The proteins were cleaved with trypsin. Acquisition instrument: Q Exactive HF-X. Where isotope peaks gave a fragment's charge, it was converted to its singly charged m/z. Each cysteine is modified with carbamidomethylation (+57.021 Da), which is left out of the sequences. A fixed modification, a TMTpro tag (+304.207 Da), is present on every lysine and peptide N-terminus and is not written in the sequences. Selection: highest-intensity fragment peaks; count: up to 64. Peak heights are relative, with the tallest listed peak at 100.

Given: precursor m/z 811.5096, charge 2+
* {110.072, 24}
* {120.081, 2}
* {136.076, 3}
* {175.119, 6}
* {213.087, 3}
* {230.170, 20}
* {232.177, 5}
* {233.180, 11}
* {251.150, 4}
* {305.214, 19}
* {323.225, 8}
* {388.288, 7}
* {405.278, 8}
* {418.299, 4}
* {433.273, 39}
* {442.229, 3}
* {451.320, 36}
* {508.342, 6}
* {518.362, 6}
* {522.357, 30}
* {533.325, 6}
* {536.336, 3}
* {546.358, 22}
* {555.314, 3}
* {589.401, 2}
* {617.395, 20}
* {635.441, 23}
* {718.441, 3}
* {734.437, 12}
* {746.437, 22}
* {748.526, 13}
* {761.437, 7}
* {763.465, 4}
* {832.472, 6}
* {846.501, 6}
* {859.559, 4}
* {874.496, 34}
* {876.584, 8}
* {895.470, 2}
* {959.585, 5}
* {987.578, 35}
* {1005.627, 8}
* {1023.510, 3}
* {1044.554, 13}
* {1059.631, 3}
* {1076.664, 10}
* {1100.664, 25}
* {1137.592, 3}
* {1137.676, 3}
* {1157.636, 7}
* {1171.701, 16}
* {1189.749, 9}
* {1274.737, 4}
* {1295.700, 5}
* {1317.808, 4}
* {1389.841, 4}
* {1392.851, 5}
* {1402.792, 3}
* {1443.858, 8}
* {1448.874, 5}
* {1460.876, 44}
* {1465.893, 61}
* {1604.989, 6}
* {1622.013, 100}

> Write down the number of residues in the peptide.
Length: 9 residues.

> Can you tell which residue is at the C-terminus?
Lysine [K].

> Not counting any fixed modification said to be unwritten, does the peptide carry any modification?
No reportable modification.

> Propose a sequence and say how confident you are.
{"QLAEQLLAK": "99%"}

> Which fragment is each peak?
precursor at 1622.013; b1 at 433.273; y1 at 451.320; b6 at 987.578; b5 at 874.496; y2 at 522.357; b7 at 1100.664; y3 at 635.441; b2 at 546.358; b4 at 746.437; b3 at 617.395; whole tag at 305.214; b8 at 1171.701; y4 at 748.526; y7 at 1076.664; y8 at 1189.749; y5 at 876.584; y6 at 1005.627; a1 at 405.278; a2 at 518.362; a5 at 846.501; a6 at 959.585; y5-NH3 at 859.559; a4 at 718.441; int(LAEQ) at 442.229; y7-NH3 at 1059.631; a3 at 589.401

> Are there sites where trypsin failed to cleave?
Zero missed sites.

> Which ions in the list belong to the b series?
b1, b2, b3, b4, b5, b6, b7 and b8.

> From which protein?
Rho guanine nucleotide exchange factor 1 isoform X1 (ARHGEF1, A0A9F5MYF9), residues 232 to 240.

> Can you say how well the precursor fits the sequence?
Calculation gives m/z 811.5103, hence an error of -0.8 ppm.